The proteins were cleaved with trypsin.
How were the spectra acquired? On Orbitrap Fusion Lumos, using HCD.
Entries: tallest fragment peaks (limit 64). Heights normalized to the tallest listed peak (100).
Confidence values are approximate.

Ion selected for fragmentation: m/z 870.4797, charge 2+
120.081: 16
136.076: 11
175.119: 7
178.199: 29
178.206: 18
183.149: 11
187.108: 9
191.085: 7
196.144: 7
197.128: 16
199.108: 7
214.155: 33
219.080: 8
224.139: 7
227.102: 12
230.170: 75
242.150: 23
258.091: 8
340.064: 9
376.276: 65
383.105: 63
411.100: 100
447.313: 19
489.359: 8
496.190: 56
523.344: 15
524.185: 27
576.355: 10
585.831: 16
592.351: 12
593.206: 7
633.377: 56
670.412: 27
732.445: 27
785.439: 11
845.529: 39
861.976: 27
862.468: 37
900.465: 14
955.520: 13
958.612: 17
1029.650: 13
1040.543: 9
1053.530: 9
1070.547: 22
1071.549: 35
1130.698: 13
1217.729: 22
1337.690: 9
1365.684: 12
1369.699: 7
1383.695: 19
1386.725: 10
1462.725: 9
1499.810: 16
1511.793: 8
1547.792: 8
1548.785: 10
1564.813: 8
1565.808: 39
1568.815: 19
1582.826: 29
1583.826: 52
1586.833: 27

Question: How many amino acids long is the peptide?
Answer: 12 residues in total.

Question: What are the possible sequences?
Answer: QIISELRDDFFK(tmt)
Certainty: 99%
Other possibilities: none

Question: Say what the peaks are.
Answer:
F immonium 120.081
a2 214.155
b2-H2O 224.139
whole tag 230.170
b2 242.150
y1 376.276
y2 523.344
y3 670.412
y4 785.439
y5 900.465
b8 955.520
b9-NH3 1053.530
b9 1070.547